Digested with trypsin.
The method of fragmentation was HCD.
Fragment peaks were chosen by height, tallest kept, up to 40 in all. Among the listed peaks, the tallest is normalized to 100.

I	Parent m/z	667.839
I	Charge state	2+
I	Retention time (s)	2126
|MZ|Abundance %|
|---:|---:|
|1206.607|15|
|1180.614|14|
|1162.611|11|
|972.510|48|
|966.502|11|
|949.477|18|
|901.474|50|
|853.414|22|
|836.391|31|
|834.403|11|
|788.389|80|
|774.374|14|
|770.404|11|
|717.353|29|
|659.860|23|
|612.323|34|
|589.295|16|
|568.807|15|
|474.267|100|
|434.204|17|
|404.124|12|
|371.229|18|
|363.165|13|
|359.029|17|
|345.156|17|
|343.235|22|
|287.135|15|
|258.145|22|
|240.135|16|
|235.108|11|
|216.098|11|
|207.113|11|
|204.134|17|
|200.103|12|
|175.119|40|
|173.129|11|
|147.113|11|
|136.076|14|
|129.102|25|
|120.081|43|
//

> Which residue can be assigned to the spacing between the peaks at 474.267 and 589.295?
The gap equals 115.028 and corresponds to aspartate (D), which has a residue mass of 115.027.

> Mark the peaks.
175.12 is y1 +R, 474.27 is y4 +PTT, 589.30 is y5 +D, 717.35 is y6 +Q, 788.39 is y7 +A, 901.47 is y8 +L, 972.51 is y9 +A, 235.11 is b2 +FS, 363.17 is b3 +Q, 434.20 is b4 +A, 345.16 is b3-18, 207.11 is a2, 200.10 is internal QA, 216.10 is internal SQ, 287.14 is internal SQA, 120.08 is Imm-F

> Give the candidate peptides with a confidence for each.
FSQALAQDPTTR - confident

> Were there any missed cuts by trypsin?
No site was missed.